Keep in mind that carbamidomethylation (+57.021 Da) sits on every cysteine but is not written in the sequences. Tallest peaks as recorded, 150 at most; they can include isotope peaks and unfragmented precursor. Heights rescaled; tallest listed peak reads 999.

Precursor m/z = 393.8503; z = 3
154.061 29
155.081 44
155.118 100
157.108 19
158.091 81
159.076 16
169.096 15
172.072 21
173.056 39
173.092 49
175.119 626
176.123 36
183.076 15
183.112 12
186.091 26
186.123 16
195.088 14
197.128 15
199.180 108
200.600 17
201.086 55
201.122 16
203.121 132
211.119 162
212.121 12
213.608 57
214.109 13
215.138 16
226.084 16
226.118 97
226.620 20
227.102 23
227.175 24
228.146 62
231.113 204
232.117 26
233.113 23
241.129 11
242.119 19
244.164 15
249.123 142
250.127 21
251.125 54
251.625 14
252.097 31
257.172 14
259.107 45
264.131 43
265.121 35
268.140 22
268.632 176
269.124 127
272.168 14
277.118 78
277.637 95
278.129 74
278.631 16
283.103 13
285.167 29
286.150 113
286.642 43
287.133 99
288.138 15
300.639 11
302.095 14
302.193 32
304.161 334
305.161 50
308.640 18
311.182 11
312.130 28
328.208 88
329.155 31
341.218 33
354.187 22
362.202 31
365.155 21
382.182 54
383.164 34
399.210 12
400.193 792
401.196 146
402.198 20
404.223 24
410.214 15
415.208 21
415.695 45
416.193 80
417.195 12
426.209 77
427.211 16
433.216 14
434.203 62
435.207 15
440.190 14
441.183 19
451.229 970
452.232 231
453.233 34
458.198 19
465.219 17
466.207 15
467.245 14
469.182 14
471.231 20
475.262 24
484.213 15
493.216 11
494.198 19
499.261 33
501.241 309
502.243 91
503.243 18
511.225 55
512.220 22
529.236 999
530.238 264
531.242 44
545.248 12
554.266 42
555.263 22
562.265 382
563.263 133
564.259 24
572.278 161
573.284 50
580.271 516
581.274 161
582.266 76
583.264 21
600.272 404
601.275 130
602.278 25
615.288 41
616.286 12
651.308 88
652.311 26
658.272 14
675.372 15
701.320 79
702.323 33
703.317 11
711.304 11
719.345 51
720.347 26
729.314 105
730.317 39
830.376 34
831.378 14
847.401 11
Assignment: ARGDEAEFER (0.99)
PTMs: none
Chemical formula: C48H74N16O19
Theoretical neutral mass: 1178.5316 Da
Backbone bonds with an ion: 8 of 9
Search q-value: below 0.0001
Species: Ruegeria pomeroyi
Residues the ladder does not order: A1-R2
Marked peaks:
ion	m/z
y1-H2O	157.108
y1-NH3	158.091
internal GD	173.056
internal EA-CO	173.092
y1	175.119
y1 13C	176.123
internal EA-H2O	183.076
b4²⁺	200.600
internal EA	201.086
b2-NH3	211.119
b2-NH3 13C	212.121
y3²⁺	226.118
y3²⁺ 13C	226.620
b2	228.146
internal EF-CO	249.123
internal EF-CO 13C	250.127
a3	257.172
internal EF-H2O	259.107
b5²⁺	265.121
b3-NH3	268.140
internal EF	277.118
b3	285.167
y2-H2O	286.150
y2-NH3	287.133
y2-NH3 13C	288.138
b6²⁺	300.639
internal GDE	302.095
y2	304.161
y2 13C	305.161
internal RGD	329.155
b4-H2O	382.182
b4-NH3	383.164
b4	400.193
b4 13C	401.196
b4 13C2	402.198
y3-H2O	433.216
y3-NH3	434.203
y3-NH3 13C	435.207
y3	451.229
y3 13C	452.232
y3 13C2	453.233
internal RGDE	458.198
a5	501.241
a5 13C	502.243
a5 13C2	503.243
b5-H2O	511.225
b5	529.236
b5 13C	530.238
b5 13C2	531.242
y4-H2O	562.265
y4-H2O 13C	563.263
a6	572.278
a6 13C	573.284
y4	580.271
y4 13C	581.274
b6-H2O	582.266
b6	600.272
b6 13C	601.275
b6 13C2	602.278
y5	651.308
y5 13C	652.311
a7	701.320
a7 13C	702.323
b7-H2O	711.304
b7	729.314
b7 13C	730.317
Further peaks fit a co-eluting peptide: VMVQGYHGTGK (3+, m/z 392.86): y4 362.202, y5 499.261, y7 719.345, y8 847.401

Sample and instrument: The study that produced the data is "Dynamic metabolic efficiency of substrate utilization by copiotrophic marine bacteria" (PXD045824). Species listed for the study: Alteromonas macleodii and Ruegeria pomeroyi DSS-3. Conditions of this sample: strain: DSS-3; material: cells; medium: acetate. Protein digestion was performed with trypsin. Data were collected on Orbitrap Fusion.